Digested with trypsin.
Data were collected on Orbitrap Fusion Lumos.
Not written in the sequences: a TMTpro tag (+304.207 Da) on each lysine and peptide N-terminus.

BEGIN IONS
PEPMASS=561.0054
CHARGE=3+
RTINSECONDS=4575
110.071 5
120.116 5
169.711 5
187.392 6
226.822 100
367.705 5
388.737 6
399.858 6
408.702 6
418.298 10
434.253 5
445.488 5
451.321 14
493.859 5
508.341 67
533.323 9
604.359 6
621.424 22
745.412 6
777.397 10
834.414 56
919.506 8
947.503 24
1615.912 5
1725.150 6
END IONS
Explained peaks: {"y1 +K": 451.32, "y2 +G": 508.34, "y3 +I": 621.42, "b1 +L": 418.30, "b4 +EDD": 777.40, "b5 +G": 834.41, "b6 +I": 947.50, "a6": 919.51}
Rank 1: LEDDGILIGK (confidence 0.50); else LEDDGILLGK (confidence 0.50)
Measured neutral mass: 1679.994 Da